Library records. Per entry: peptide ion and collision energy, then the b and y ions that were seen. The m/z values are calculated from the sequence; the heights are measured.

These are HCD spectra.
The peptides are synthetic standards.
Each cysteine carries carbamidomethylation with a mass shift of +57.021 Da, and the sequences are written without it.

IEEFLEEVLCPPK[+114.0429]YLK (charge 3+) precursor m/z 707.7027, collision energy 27
147.113 4 [y1]
243.134 24 [b2]
260.197 2 [y2]
372.177 9 [b3]
381.729 1 [y5 2+]
423.260 3 [y3]
430.255 25 [y6 2+]
510.271 13 [y7 2+]
519.245 10 [b4]
566.813 4 [y8 2+]
632.329 5 [b5]
665.398 2 [y4]
680.868 1 [y10 2+]
745.390 3 [y11 2+]
761.372 5 [b6]
762.451 10 [y5]
801.932 3 [y12 2+]
859.504 100 [y6]
875.466 4 [y13 2+]
890.414 19 [b7]
939.987 8 [y14 2+]
989.483 22 [b8]
1004.508 5 [y15 2+]
1019.534 38 [y7]
1102.567 5 [b9]
1132.618 19 [y8]
1231.687 5 [y9]
1360.729 3 [y10]
1489.772 2 [y11]

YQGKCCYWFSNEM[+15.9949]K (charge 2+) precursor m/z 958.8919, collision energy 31
147.113 22 [y1]
292.129 100 [b2]
294.148 59 [y2]
349.151 30 [b3]
423.191 15 [y3]
537.234 19 [y4]
624.266 70 [y5]
637.276 27 [b5]
771.334 62 [y6]
797.307 15 [b6]
813.331 33 [y12 2+]
877.360 14 [y13 2+]
957.413 43 [y7]
960.370 20 [b7]
1120.477 17 [y8]
1146.450 18 [b8]
1293.518 22 [b9]
1440.538 22 [y10]
1625.655 18 [y12]

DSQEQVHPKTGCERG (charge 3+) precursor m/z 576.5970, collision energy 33
203.066 18 [b2]
232.140 2 [y2]
331.125 5 [b3]
340.145 1 [y6 2+]
404.193 5 [y7 2+]
452.719 54 [y8 2+]
460.167 5 [b4]
521.248 47 [y9 2+]
570.783 20 [y10 2+]
575.778 1 [b10 2+]
578.235 8 [y5]
588.226 3 [b5]
604.289 2 [b11 2+]
634.812 29 [y11 2+]
679.283 18 [y6]
687.294 2 [b6]
699.333 100 [y12 2+]
763.362 33 [y13 2+]
806.878 2 [y14 2+]
807.378 10 [y7]
824.353 3 [b7]
904.431 45 [y8]
1041.489 5 [y9]

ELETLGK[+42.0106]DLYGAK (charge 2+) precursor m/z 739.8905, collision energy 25
147.113 6 [y1]
218.150 1 [y2]
243.134 12 [b2]
275.171 15 [y3]
372.177 9 [b3]
438.235 8 [y4]
473.224 8 [b4]
503.782 7 [y9 2+]
551.319 5 [y5]
554.306 7 [y10 2+]
586.308 6 [b5]
618.827 8 [y11 2+]
666.346 19 [y6]
675.369 1 [y12 2+]
836.451 10 [y7]
893.473 100 [y8]
1006.557 26 [y9]
1107.604 29 [y10]
1204.610 2 [b10]
1236.647 16 [y11]

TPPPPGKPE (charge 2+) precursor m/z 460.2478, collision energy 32
148.060 2 [y1]
199.108 33 [b2]
245.113 20 [y2]
264.145 3 [y5 2+]
296.160 10 [b3]
312.671 44 [y6 2+]
361.198 44 [y7 2+]
409.724 27 [y8 2+]
430.230 3 [y4]
527.282 37 [y5]
624.335 94 [y6]
721.388 100 [y7]

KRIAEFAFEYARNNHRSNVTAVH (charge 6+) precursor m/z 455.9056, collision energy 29
156.077 100 [y1]
214.119 3 [y4 2+]
255.145 14 [y2]
299.687 5 [b5 2+]
326.182 21 [y3]
340.849 3 [y9 3+]
373.221 15 [b6 2+]
408.740 25 [b7 2+]
427.230 23 [y4]
442.241 4 [y8 2+]
468.912 2 [y12 3+]
469.325 2 [b4]
482.274 8 [b8 2+]
492.591 16 [y13 3+]
510.770 2 [y9 2+]
546.945 53 [y14 3+]
570.962 2 [b14 3+]
589.959 29 [y15 3+]
598.367 8 [b5]
638.982 13 [y16 3+]
662.661 4 [y17 3+]
735.707 6 [b18 3+]
745.436 5 [b6]
816.473 7 [b7]